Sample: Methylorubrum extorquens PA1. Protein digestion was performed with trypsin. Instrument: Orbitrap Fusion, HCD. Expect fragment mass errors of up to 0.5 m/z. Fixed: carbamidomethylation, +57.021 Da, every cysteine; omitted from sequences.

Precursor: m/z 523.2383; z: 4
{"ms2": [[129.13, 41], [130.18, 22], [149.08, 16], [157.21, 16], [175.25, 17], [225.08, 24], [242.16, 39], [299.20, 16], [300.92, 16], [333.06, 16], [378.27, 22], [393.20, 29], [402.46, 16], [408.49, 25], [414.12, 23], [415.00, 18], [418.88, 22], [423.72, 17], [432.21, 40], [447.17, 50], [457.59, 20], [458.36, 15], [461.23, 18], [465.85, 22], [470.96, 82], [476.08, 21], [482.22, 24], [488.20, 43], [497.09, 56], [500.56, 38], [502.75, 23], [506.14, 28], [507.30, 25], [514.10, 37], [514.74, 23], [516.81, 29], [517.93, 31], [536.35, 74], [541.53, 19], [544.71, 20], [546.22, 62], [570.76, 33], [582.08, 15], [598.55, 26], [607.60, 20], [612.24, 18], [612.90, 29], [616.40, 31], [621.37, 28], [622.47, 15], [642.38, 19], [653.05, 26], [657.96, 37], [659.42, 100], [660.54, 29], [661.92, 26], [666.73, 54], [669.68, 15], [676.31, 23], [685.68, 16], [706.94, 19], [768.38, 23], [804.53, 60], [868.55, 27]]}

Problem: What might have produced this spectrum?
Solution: KGCDHGQCGACTVLVNGTR (prob. 0.99)

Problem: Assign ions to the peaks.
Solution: 175.25 = y1, 333.06 = y3, 447.17 = y4, 546.22 = y5, 659.42 = y6, 461.23 = b4, 500.56 = b9^2, 536.35 = b10^2, 616.40 = b11^2, 666.73 = b12^2, 660.54 = y6 iso1